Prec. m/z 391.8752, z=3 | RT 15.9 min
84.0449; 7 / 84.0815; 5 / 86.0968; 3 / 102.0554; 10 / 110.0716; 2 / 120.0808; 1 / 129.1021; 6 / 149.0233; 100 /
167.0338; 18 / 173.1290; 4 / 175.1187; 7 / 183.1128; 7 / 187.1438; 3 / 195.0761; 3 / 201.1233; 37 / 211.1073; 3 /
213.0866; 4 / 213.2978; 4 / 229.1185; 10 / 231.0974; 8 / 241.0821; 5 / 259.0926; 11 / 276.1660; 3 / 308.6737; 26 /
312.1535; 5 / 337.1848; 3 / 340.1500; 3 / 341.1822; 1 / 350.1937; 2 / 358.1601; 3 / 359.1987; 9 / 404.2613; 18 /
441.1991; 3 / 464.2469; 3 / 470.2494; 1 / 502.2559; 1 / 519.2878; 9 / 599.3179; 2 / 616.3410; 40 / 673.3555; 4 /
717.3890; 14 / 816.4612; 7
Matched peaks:
- 84.04: imm. E-H2O
- 84.08: imm. K-NH3
- 102.06: imm. E
- 175.12: y1+
- 201.12: a2+
- 211.11: b2-H2O+
- 213.09: internal-PD
- 229.12: b2+
- 231.10: internal-EE-CO
- 241.08: internal-EE-H2O
- 259.09: internal-EE
- 276.17: y2+
- 308.67: y5++
- 340.15: b3-H2O+
- 341.18: internal-PDK
- 350.19: y6-H2O++
- 358.16: b3+
- 359.20: y6++
- 404.26: y3+
- 464.25: y8-H2O++
- 519.29: y4+
- 599.32: y5-NH3+
- 616.34: y5+
- 717.39: y6+
- 816.46: y7+
ID: VEEVTPDKTR [99%]
Backbone bonds with an ion: 8 of 9 | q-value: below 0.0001 | Protein match: 60S ribosomal protein L18a (DPMN_117837, A0A9D4GGG1) | Protein positions: 129-138 | Precursor neutral mass: 1172.604 Da

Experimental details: This one is from Dreissena polymorpha. Proteolysis: trypsin. The spectra were recorded on Q Exactive.